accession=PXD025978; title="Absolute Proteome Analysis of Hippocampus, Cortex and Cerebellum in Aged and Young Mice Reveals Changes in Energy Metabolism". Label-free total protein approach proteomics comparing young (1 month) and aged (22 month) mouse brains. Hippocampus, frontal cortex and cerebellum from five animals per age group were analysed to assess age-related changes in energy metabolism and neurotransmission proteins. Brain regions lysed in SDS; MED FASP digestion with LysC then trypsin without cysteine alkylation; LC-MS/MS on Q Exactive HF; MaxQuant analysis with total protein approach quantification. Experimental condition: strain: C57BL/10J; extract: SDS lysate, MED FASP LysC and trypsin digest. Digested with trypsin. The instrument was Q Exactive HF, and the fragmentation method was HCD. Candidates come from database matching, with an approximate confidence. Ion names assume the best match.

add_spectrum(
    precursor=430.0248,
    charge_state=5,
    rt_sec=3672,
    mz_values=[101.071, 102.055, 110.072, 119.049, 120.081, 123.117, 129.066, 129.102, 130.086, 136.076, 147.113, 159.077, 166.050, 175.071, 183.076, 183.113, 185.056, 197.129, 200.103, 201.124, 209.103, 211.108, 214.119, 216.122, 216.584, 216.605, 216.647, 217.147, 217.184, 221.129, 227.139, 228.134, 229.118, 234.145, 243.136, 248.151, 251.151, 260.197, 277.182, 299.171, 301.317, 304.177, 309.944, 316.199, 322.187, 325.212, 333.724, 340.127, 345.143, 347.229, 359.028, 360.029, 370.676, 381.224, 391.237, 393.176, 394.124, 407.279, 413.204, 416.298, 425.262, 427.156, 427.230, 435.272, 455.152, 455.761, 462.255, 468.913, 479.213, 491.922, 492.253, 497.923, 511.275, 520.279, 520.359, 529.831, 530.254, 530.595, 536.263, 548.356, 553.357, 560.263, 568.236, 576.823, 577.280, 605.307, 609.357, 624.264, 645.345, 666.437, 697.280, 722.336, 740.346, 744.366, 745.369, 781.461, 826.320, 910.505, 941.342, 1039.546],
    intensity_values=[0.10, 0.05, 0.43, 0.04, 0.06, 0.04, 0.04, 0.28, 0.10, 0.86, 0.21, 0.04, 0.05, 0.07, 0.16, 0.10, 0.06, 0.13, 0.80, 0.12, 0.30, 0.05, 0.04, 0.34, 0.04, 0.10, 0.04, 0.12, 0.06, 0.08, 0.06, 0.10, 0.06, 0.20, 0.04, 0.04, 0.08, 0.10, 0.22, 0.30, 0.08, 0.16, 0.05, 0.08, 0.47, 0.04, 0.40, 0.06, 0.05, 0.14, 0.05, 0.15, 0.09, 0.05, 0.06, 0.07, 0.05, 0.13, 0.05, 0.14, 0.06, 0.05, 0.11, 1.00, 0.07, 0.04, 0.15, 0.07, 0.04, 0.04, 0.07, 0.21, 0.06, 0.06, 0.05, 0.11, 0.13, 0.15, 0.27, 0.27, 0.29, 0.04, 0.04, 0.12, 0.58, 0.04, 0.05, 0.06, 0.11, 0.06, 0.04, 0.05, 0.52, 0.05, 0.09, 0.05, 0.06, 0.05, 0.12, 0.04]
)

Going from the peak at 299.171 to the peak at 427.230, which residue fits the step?
The match is glutamine (Q): gap 128.059, residue mass 128.059.

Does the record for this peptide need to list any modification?
No modification to report.

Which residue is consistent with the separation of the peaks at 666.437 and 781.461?
That is a gap of 115.024, so it matches aspartate (D) (residue mass 115.027).

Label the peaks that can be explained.
101.071 [imm Q], 102.055 [imm E], 110.072 [imm H], 129.102 [y1-18], 130.086 [y1-17], 147.113 [y1], 183.076 [b2-17], 200.103 [b2], 260.197 [y2], 277.182 [y4(2+)], 299.171 [b3], 304.177 [y7(3+)], 325.212 [y5-17(2+)], 333.724 [y5(2+)], 340.127 [int. SDH], 391.237 [y6(2+)], 416.298 [y3], 427.230 [b4], 455.152 [int. DSDH], 455.761 [y7(2+)], 468.913 [y11(3+)], 497.923 [y12(3+)], 511.275 [y8-18(2+)], 520.279 [y8(2+)], 536.263 [y13(3+)], 553.357 [y4], 576.823 [y9(2+)], 645.345 [y10(2+)], 666.437 [y5], 781.461 [y6], 910.505 [y7], 1039.546 [y8]

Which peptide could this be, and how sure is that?
* AQVQLDSDHLEEDIHRLK: high

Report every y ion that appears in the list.
y1, y2, y3, y4, y5, y6, y7, y8, y9, y10, y11, y12 and y13.

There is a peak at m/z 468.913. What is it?
Identity of m/z 468.913: y11(3+) - the last 11 residues (DHLEEDIHRLK), charge 3+.

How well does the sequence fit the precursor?
The error is +2.9 ppm, given a calculated m/z of 430.0236.